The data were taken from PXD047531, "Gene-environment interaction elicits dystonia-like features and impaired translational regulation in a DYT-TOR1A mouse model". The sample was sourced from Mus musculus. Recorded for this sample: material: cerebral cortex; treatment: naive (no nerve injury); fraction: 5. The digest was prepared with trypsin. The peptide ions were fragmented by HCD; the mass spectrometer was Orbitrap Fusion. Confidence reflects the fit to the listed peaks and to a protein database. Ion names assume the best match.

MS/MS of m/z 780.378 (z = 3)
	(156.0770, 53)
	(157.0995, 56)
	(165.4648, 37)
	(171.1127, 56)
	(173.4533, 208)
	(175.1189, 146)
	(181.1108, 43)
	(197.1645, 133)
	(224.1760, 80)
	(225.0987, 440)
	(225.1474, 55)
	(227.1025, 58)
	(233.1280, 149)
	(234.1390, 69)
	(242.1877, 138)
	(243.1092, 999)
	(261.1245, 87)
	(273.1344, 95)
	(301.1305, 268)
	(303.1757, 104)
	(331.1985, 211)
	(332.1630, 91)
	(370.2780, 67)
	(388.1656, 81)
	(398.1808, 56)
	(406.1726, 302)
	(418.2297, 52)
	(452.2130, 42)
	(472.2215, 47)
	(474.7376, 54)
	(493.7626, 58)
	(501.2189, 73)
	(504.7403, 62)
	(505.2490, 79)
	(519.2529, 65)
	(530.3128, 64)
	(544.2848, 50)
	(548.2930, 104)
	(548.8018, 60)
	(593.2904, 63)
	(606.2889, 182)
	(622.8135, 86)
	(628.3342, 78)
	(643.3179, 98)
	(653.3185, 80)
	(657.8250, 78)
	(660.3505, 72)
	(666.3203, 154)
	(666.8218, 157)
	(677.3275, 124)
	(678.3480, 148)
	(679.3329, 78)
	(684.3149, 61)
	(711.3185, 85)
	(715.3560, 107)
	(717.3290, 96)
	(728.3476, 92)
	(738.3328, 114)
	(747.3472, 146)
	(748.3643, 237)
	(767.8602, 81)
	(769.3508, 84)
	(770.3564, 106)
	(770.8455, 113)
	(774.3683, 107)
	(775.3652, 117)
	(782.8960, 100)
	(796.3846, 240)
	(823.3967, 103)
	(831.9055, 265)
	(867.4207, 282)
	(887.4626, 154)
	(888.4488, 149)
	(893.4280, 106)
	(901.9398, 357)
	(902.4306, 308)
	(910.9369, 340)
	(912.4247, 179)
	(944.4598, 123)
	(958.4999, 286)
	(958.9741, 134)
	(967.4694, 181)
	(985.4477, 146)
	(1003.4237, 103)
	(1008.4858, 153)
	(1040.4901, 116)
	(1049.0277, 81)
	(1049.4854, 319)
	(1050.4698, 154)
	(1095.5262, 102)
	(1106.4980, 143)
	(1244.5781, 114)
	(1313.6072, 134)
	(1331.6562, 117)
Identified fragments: [(224.1760, "b2-18"), (225.0987, "y2-18"), (233.1280, "int(PY-28)"), (242.1877, "b2"), (243.1092, "y2"), (261.1245, "int(PY)"), (273.1344, "int(YH-28)"), (301.1305, "int(YH)"), (332.1630, "int(PYA)"), (370.2780, "b3"), (388.1656, "y3-18"), (406.1726, "y3"), (493.7626, "b8^2+"), (504.7403, "y9^2+"), (519.2529, "y4"), (606.2889, "y5"), (622.8135, "b10^2+"), (657.8250, "b11-17^2+"), (666.3203, "b11^2+"), (666.8218, "b11^2+ isotope"), (677.3275, "y6"), (748.3643, "y7"), (774.3683, "prec-18^3+"), (796.3846, "b13^2+"), (823.3967, "b14-17^2+"), (831.9055, "b14^2+"), (867.4207, "b15^2+"), (893.4280, "y8-18"), (901.9398, "b16-18^2+"), (902.4306, "b16-17^2+"), (910.9369, "b16^2+"), (958.9741, "b17-17^2+"), (967.4694, "b17^2+"), (1008.4858, "y9"), (1040.4901, "b18-17^2+"), (1049.0277, "b18^2+"), (1049.4854, "y18^2+"), (1095.5262, "y10"), (1313.6072, "b11-18"), (1331.6562, "b11")]
Proposed sequence: KLKEESRDEESPYAASLYHS [99%]
Modified residues: none | Chemical formula: C101H155N27O37 | Matched intensity: 58% | Bonds covered: 11 of 19 | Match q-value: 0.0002 | Taxon: Mus musculus | Observed mass: 2338.112 Da | Order taken from the database: K1-L2, E4-D8, P12-Y13, H19-S20